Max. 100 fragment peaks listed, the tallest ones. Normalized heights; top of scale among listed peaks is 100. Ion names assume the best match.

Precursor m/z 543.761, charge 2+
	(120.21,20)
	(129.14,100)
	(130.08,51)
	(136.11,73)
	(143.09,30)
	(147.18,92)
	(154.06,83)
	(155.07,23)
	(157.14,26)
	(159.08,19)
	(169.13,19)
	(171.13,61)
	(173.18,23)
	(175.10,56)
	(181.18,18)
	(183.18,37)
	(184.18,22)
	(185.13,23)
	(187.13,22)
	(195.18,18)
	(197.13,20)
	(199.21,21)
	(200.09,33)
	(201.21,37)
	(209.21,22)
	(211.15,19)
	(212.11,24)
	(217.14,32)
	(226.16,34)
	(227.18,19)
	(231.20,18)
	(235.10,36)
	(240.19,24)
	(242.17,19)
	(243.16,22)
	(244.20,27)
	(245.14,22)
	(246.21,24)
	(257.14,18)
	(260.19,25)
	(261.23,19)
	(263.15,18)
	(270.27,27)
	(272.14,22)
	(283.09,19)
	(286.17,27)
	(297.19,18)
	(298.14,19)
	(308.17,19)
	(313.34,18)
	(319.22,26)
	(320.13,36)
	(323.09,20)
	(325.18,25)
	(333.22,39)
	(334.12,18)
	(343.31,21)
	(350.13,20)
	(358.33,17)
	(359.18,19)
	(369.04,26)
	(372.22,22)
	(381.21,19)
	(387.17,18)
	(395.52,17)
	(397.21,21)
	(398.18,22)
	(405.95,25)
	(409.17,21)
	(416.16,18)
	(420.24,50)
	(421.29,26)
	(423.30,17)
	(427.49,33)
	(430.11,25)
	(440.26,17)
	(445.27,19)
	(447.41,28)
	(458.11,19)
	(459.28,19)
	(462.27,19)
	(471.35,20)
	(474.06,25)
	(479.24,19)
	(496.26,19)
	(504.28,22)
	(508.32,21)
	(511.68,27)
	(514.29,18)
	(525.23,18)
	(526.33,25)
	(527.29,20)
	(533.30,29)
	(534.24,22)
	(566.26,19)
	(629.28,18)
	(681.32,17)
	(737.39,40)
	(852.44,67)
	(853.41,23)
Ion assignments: none made
Candidate: no confident match

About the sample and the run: The analysed material came from Mus musculus. Conditions of this sample: material: spinal cord lysate; extract: SDS-PAGE gel slice, in-gel trypsin digest. The peptides were measured on Orbitrap Fusion Lumos. Fragment m/z values are accurate only to about 0.5.